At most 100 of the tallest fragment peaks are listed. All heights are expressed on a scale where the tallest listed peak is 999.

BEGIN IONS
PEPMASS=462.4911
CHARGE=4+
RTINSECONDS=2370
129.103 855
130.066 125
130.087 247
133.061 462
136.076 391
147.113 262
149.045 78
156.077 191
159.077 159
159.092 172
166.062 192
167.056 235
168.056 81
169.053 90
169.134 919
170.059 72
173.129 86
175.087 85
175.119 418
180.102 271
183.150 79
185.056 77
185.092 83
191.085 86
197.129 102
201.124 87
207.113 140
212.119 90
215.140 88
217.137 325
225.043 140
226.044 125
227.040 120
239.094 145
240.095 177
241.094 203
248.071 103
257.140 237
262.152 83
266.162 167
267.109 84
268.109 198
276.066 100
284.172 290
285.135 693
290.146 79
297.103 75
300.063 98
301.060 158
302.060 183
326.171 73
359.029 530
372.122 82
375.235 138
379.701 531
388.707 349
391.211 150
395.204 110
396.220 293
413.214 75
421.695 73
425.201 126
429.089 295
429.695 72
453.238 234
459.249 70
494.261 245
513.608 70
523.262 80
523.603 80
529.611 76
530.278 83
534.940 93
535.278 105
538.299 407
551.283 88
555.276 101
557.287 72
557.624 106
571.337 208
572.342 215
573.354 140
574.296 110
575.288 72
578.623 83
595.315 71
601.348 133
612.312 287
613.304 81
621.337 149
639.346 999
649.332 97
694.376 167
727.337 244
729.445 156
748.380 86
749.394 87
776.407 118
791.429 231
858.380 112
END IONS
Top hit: LM[+15.9949]SFRPIKMDAQEHK
Assignment confidence: 25%
Not ruled out: LMSFRP[+15.9949]IKMDAQEHK 10%
Too few site-determining ions to place the modification firmly.
Ions assigned for the leading candidate: 129.10 [y1-H2O]; 130.09 [y1-NH3]; 147.11 [y1]; 197.13 [b2-CH4SO]; 207.11 [y3^2]; 266.16 [y2-H2O]; 284.17 [y2]; 326.17 [b5^2]; 395.20 [y3-H2O]; 413.21 [y3]; 429.70 [y7^2]; 523.26 [y4-H2O]; 529.61 [y13^3]; 578.62 [y14^3]; 612.31 [y5]; 727.34 [y6]; 748.38 [b6]; 858.38 [y7]

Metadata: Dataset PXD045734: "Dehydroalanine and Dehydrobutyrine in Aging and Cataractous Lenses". The sample was taken from Homo sapiens. Protein cleavage by trypsin. Fragmentation: HCD; instrument: Q Exactive.